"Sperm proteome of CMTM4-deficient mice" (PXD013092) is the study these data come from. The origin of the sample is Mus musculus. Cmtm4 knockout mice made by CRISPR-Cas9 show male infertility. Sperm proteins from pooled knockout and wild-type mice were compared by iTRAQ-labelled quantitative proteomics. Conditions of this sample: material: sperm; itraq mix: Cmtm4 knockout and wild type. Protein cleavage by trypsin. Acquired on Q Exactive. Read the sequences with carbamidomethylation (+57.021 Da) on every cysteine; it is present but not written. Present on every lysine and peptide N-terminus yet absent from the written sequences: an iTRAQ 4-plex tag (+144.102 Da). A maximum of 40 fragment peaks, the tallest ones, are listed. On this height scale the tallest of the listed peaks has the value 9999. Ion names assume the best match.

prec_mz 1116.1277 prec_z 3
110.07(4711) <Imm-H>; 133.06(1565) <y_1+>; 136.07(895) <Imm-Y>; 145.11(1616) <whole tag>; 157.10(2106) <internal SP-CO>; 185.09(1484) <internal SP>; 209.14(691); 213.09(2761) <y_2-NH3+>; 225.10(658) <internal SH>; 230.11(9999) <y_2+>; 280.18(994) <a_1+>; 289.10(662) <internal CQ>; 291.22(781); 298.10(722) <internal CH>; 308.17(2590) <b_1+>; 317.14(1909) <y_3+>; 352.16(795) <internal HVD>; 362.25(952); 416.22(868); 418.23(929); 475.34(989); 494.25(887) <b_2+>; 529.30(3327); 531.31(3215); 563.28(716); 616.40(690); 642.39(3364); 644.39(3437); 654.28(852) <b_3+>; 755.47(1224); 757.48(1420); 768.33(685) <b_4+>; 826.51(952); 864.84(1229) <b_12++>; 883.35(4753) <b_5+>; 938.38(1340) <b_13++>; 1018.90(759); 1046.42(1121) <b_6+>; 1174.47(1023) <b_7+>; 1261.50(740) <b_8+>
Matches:
* YWCNDYQSHSENFCHVDCQELLSPN (prob. 99%)
Mods: only the fixed ones | Formula: C140[13C]3H200N39[15N]O48S3 | Monoisotopic mass: 3345.3672 Da | Bonds covered: 13 of 24 | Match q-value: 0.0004 | From protein: Lysozyme-like protein 6 (Lyzl6, Q9DA11) | Protein positions: 81-105 | Cleavage: one end was not made by the enzyme | Order taken from the database: H9-N12, C14-L22